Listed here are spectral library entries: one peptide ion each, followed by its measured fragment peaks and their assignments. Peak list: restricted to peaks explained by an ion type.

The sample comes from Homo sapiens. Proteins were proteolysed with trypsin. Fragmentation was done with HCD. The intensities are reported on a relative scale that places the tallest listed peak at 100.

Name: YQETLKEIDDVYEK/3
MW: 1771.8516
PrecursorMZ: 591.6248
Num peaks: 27
129.102 28 y1-H2O
130.086 9 y1-NH3
136.075 100 immonium Y
147.112 12 y1
213.087 3 internal ET-H2O
231.097 6 internal ET
258.144 9 y2-H2O
275.101 7 b2-NH3
276.156 8 y2
292.128 21 b2
439.221 13 y3
538.290 10 y4
569.787 9 y9 2+
585.949 3 p-NH3 3+
653.310 11 y5
676.846 6 y11 2+
732.366 14 y12-H2O 2+
741.372 24 y12 2+
768.340 19 y6
796.889 17 y13-NH3 2+
805.406 6 y13 2+
874.427 2 b7-H2O
881.421 14 y7
892.437 3 b7
992.465 3 y8-H2O
1010.486 25 y8
1138.561 6 y9
Est. probability: 0.99

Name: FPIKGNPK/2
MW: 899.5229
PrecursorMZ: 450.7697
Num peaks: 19
120.081 100 immonium F
129.102 25 y1-H2O
147.113 7 y1
183.149 20 internal PI-CO
211.144 7 internal PI
217.134 18 a2
226.155 5 y2-H2O
244.165 12 y2
245.129 16 b2
300.167 4 internal KGN
358.209 5 b3
368.725 8 y7-NH3 2+
377.234 92 y7 2+
415.230 19 y4
441.763 10 p-H2O 2+
510.303 6 internal PIKGN
543.326 45 b5
656.409 42 y6
753.464 21 y7
Est. probability: 0.99

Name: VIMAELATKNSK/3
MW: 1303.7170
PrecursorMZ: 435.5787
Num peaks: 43
129.102 11 y1-H2O
147.113 3 y1
173.092 6 internal AT
175.090 29 internal MA-CO
185.164 100 a2
201.087 13 internal AE
203.084 29 internal MA
213.159 22 b2
215.139 5 internal EL-CO
217.136 13 internal IM-CO
230.149 5 internal TK
234.144 4 y2
243.132 3 internal EL
245.131 6 internal IM
314.170 7 internal AEL
316.167 3 internal IMA
330.180 3 y3-H2O
331.158 2 y3-NH3
332.126 29 internal MAE
348.187 14 y3
381.229 9 y7 2+
385.207 3 internal AELA
415.228 4 internal ATKN
445.210 6 internal IMAE
445.749 8 y8 2+
481.268 25 y9 2+
537.782 4 y10-H2O 2+
546.788 41 y10 2+
559.318 3 y5-H2O
560.303 7 y5-NH3
577.329 25 y5
603.330 7 y11 2+
630.355 5 y6-H2O
631.345 4 y6-NH3
648.366 50 y6
743.439 4 y7-H2O
744.417 3 y7-NH3
761.449 33 y7
872.480 7 y8-H2O
890.492 26 y8
943.518 3 y9-H2O
944.514 3 y9-H2O M+1
961.529 26 y9
Est. probability: 0.99